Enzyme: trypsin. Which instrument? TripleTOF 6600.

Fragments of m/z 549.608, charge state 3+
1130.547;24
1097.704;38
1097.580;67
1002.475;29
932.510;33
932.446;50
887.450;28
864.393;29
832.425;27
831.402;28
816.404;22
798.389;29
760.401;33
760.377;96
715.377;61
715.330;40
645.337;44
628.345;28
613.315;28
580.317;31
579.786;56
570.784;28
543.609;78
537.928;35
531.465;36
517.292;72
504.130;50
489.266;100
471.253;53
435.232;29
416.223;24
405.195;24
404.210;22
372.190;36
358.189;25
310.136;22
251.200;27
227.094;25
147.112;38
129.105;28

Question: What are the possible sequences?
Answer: KASTTPETADQLEQK
Conf.: almost certain
Runners-up: none

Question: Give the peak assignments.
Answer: 147.112 = y1+; 404.210 = y3+; 517.292 = y4+; 645.337 = y5+; 760.377 = y6+; 831.402 = y7+; 416.223 = y7++; 932.446 = y8+; 579.786 = y10++; 489.266 = b5+; 715.377 = b7+; 358.189 = b7++; 816.404 = b8+; 887.450 = b9+; 1002.475 = b10+; 1130.547 = b11+; 129.105 = y1-H2O+; 628.345 = y5-NH3+; 372.190 = y6-NH3++; 570.784 = y10-H2O++; 715.330 = y13-H2O++; 471.253 = b5-H2O+; 798.389 = b8-H2O+; 435.232 = b9-H2O++; 613.315 = b12-H2O++; 543.609 = precursor-H2O+++

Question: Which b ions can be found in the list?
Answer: b5, b7, b8, b9, b10 and b11.